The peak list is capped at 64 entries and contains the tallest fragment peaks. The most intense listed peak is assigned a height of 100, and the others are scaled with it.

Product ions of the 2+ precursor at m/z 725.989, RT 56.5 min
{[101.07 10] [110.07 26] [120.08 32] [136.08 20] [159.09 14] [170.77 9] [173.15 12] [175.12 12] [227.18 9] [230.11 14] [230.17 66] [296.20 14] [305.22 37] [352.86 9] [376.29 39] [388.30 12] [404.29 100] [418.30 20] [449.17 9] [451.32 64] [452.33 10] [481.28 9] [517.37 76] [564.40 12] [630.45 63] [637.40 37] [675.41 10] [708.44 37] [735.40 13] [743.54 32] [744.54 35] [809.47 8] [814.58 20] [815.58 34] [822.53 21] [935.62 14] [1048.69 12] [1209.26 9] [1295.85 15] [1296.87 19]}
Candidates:
  (+304.21)-VLLLAWK(+304.21) (0.50)
  (+304.21)-VLIIAWK(+304.21) (0.50)
I/L variants: identical fragment masses.
Observed mass: 1449.963 Da
Annotation for the leading candidate:
- 404.29: b_1+
- 517.37: b_2+
- 451.32: y_1+
- 630.45: b_3+
- 376.29: a_1+
- 637.40: y_2+
- 708.44: y_3+
- 305.22: cleaved tag
- 743.54: b_4+
- 814.58: b_5+
- 159.09: Imm-W
- 227.18: internal LL

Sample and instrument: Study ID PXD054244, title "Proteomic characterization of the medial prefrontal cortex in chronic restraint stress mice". Sample species: Mus musculus. Conditions of this sample: material: medial prefrontal cortex. Digest: trypsin. Instrument for these spectra: Orbitrap Fusion Lumos.